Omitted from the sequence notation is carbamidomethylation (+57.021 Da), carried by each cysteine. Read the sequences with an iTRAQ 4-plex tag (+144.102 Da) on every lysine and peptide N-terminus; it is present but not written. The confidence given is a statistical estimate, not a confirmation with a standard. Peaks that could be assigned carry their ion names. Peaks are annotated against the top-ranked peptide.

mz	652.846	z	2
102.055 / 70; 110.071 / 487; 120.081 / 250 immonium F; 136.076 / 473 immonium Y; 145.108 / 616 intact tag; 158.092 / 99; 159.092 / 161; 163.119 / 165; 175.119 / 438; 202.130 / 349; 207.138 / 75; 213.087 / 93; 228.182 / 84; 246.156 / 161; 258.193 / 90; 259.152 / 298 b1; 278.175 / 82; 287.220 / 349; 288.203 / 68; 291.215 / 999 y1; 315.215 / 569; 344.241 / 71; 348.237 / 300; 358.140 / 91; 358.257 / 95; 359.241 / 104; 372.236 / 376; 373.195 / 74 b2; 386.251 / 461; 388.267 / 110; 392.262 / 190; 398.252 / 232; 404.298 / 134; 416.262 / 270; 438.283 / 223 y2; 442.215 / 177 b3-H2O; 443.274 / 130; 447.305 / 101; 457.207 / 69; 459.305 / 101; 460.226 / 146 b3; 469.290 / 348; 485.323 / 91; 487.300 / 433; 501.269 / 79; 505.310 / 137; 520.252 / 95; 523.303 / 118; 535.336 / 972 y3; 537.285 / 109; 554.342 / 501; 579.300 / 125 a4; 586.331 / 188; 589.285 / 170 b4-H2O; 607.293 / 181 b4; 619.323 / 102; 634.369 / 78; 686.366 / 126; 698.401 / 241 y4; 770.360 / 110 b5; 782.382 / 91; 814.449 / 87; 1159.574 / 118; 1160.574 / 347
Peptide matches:
1. NNSFYPFK | 0.99
Chemical formula: C57[13C]6H89N13[15N]2O15
Bonds covered: 7 of 7
Source protein: Transmembrane protein 249 (Tmem249, A0AAQ4VMS7)
Location: 37-44
Taxon: Mus musculus
Neutral mass: 1303.677 Da
Residues whose order the peaks leave open: none

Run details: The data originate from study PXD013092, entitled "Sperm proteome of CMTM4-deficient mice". The biological material was derived from Mus musculus. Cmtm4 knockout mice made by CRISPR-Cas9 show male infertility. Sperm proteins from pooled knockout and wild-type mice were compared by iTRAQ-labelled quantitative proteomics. Protein cleavage by trypsin. Instrument of acquisition: Q Exactive.